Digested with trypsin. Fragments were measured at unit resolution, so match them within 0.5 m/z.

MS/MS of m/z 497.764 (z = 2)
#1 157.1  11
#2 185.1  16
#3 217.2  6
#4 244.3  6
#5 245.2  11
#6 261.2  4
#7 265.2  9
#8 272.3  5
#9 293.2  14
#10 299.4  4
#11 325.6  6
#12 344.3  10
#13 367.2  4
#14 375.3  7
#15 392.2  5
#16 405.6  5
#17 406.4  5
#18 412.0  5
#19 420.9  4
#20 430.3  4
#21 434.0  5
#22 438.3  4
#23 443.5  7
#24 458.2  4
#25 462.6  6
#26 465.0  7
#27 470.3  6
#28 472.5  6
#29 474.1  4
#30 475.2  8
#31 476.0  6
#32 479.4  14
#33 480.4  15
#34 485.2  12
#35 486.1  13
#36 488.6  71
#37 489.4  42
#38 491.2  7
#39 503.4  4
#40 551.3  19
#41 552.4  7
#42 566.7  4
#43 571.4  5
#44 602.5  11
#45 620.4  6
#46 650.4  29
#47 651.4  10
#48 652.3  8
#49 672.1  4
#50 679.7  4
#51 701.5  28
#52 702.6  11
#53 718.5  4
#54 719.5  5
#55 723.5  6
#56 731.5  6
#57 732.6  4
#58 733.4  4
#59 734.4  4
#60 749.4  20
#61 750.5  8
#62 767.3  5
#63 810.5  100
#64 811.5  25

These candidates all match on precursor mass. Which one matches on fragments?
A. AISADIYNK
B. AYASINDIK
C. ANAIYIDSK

Answer: A (AISADIYNK). Ion matches (b and y): 11 for A, 6 for B and 2 for C.

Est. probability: 99%
Matched peaks:
157.1  a_2+
185.1  b_2+
261.2  y_2+
272.3  b_3+
458.2  b_5+
488.6  precursor-H2O++
571.4  b_6+
810.5  y_7+
811.5  y_7+ 13C